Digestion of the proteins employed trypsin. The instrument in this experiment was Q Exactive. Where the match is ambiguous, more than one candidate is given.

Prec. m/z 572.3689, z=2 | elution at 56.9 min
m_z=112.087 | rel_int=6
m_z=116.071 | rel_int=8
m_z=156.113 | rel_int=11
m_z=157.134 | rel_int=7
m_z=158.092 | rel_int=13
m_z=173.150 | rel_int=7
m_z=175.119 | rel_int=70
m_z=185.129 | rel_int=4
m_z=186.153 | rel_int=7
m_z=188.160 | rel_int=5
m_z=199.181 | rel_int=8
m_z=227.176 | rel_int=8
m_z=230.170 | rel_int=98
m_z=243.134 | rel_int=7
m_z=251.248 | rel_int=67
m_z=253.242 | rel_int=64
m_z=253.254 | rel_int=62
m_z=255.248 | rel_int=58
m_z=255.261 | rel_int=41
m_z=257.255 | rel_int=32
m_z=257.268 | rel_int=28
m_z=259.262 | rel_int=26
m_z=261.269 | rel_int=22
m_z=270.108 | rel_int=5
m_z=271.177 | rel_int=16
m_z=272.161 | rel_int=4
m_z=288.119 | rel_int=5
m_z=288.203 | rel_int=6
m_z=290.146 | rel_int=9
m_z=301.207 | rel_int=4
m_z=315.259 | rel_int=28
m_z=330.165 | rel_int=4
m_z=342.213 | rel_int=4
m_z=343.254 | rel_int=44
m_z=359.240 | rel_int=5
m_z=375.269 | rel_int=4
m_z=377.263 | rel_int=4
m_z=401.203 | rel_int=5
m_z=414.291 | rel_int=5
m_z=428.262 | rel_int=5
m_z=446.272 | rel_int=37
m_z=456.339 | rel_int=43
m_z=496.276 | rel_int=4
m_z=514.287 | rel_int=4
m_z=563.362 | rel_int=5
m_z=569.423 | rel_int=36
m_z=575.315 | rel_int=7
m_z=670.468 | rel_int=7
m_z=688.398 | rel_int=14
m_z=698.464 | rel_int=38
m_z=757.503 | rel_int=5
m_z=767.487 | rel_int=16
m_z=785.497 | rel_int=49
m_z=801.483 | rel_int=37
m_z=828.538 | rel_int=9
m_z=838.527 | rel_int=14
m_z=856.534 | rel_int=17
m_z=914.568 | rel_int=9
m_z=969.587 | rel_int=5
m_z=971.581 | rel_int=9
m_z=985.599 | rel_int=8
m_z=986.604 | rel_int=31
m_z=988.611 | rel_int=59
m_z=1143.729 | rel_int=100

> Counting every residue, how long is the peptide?
A total of 8 residues.

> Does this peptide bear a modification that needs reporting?
Yes, modified as follows: a TMT 6/10/11-plex tag on the N-terminus.

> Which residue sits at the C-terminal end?
Arginine (R)

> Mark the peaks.
175.12 y1, 288.20 y2, 359.24 y3, 446.27 y4, 575.32 y5, 688.40 y6, 801.48 y7, 343.25 b1, 456.34 b2, 569.42 b3, 698.46 b4, 785.50 b5, 856.53 b6, 158.09 y1-NH3, 271.18 y2-NH3, 342.21 y3-NH3, 428.26 y4-H2O, 767.49 b5-H2O, 838.53 b6-H2O, 315.26 a1, 670.47 a4, 757.50 a5, 828.54 a6, 563.36 prec-H2O^2, 1143.73 prec, 270.11 internal ESA-H2O, 272.16 internal SAI, 288.12 internal ESA, 330.17 internal LES, 401.20 internal LESA, 112.09 immonium R-NH3, 230.17 cleaved tag

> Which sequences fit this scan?
(tmt)-ILLESAIR
Certainty: 99%

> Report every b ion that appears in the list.
b1, b2, b3, b4, b5 and b6.

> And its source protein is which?
Aconitate hydratase (KIW84_057354, A0A9D5ANQ8, Pisum sativum), residues 141 to 148; number of other genes with the same peptide: 2.

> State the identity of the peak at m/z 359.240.
The peak at m/z 359.240 is the ion y3, which here means the last 3 residues (AIR), charge 1+.

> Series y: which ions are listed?
y1, y2, y3, y4, y5, y6 and y7.